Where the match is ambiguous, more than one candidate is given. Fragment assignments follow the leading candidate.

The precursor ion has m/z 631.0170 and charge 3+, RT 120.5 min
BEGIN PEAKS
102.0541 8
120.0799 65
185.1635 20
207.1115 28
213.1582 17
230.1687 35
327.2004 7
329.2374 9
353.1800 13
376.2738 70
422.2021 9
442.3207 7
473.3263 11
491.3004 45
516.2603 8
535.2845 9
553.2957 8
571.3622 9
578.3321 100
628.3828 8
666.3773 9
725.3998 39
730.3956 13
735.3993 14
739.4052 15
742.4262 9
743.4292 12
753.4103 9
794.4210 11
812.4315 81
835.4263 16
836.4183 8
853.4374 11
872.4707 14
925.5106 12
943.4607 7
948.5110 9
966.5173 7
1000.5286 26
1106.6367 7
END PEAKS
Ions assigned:
y1 376.27
y2 491.30
y3 578.33
y4 725.40
y5 812.43
y6 925.51
y12++ 739.41
b2 213.16
b3 327.20
b9 853.44
b10 966.52
y5-H2O 794.42
y12-H2O++ 730.40
b9-H2O 835.43
b9-NH3 836.42
b10-H2O 948.51
a2 185.16
internal-PPGT 353.18
internal-PPGTSL 553.30
imm(F) 120.08
whole tag 230.17
Matches:
#1 VLNSPPGTSLISFSDK[+229.1629] (confidence 99%)
Modified residues: a TMT 6/10/11-plex tag on K16 | Precursor mass error: -0.5 ppm | Intensity explained: 74% | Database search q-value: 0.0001 | Observed mass: 1890.029 Da | Residues whose order the peaks leave open: V1-L2, P5-S9

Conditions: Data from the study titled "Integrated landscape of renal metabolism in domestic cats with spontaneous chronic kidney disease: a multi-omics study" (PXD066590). The sample comes from Felis catus. Conditions of this sample: material: kidney cortex. The digesting enzyme was trypsin. Spectra from Orbitrap Fusion Lumos.